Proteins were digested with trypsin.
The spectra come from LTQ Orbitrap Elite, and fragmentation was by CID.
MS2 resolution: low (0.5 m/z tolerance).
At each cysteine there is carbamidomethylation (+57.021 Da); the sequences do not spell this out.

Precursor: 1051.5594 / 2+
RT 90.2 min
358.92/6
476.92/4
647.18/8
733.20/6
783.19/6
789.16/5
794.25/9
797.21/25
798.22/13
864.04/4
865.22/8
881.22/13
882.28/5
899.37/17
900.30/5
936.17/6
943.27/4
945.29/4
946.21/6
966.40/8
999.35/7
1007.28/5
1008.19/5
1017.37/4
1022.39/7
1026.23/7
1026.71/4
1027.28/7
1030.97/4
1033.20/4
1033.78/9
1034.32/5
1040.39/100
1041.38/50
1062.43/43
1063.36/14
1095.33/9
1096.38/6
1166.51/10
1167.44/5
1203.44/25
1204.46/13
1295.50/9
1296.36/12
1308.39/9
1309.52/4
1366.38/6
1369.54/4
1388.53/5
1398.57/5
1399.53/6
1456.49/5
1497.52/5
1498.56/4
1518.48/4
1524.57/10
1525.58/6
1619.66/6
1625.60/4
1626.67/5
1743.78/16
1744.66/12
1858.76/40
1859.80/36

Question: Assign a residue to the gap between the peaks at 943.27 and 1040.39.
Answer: Peak-to-peak difference 97.12; matches proline (P), residue mass 97.05.

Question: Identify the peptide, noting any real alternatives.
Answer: {"SVVVVTENAYPPLQFVDPK": "confident, 99%"}

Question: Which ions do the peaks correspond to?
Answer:
358.92 → y3+
733.20 → y6+
881.22 → b9-H2O+
899.37 → b9+
900.30 → b9+ M+1
943.27 → y8+
1022.39 → y9-H2O+
1034.32 → a10+
1040.39 → y9+
1041.38 → y9+ M+1
1062.43 → b10+
1063.36 → b10+ M+1
1203.44 → y10+
1204.46 → y10+ M+1
1369.54 → b13+
1388.53 → y12+
1497.52 → b14+
1498.56 → b14+ M+1
1626.67 → b15-H2O+
1743.78 → b16+
1744.66 → b16+ M+1
1858.76 → b17+
1859.80 → b17+ M+1

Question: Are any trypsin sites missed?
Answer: No.